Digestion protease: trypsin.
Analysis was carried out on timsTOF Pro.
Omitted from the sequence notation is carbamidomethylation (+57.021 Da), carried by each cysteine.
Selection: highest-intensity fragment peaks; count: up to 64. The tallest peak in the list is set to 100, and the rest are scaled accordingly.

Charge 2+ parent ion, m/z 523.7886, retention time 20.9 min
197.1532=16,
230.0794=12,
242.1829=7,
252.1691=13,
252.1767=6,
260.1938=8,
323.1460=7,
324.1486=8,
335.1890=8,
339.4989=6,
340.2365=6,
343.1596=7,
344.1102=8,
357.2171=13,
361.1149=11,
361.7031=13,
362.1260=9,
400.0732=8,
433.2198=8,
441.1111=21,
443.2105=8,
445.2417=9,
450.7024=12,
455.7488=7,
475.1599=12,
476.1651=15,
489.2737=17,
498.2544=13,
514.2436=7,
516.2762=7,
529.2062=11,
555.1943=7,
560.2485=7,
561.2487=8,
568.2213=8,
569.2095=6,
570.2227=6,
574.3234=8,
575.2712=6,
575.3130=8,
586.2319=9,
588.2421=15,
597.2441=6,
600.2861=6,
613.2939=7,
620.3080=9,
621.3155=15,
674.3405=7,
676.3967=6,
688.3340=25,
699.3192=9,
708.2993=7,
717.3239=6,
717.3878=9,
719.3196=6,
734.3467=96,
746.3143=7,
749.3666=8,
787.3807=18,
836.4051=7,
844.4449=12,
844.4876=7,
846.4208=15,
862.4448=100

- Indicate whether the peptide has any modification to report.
  Negative.

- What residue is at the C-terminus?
  Lysine, symbol K.

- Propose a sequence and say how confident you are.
  AIKNMDNIK
Confidence in the match: confident

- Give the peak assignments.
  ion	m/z
y2	260.1938
y4	489.2737
y5	620.3080
y6	734.3467
y7	862.4448
b7	787.3807
y3-NH3	357.2171
y6-NH3	717.3239
y7-H2O	844.4449
int(DNI)	343.1596
int(NMD)	361.1149
int(NMDN)	475.1599